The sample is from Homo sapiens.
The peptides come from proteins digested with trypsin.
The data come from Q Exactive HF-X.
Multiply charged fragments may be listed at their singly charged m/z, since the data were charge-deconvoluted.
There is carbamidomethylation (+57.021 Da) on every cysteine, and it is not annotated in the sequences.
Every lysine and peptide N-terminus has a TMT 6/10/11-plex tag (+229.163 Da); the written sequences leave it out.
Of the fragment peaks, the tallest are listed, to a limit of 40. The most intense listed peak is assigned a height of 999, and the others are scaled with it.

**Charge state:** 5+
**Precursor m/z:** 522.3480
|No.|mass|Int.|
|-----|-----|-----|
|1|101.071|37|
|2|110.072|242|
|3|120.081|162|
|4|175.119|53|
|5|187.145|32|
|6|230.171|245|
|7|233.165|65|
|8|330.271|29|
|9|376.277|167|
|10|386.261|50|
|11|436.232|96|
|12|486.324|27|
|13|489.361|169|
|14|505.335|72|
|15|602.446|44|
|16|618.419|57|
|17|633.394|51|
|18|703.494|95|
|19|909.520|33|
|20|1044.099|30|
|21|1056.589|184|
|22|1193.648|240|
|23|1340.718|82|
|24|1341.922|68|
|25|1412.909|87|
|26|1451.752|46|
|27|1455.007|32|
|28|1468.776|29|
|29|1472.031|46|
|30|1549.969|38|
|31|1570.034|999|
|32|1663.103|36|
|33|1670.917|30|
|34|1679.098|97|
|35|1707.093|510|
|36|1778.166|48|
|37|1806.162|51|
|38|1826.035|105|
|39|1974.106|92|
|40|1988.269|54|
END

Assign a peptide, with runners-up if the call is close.
IVKANKLDHVVTIIK
Confidence: 99%

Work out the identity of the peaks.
{"y1 +K": 376.28, "y2 +I": 489.36, "y3 +I": 602.45, "y4 +T": 703.49, "b6": 1341.92, "b7 +L": 1455.01, "b8 +D": 1570.03, "b9 +H": 1707.09, "b10 +V": 1806.16, "b12-H2O": 1988.27, "a9": 1679.10, "a10": 1778.17, "Imm-H": 110.07, "cleaved tag": 230.17}

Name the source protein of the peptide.
Protein arginine N-methyltransferase 1 (PRMT1, Q99873), residues 129 to 143.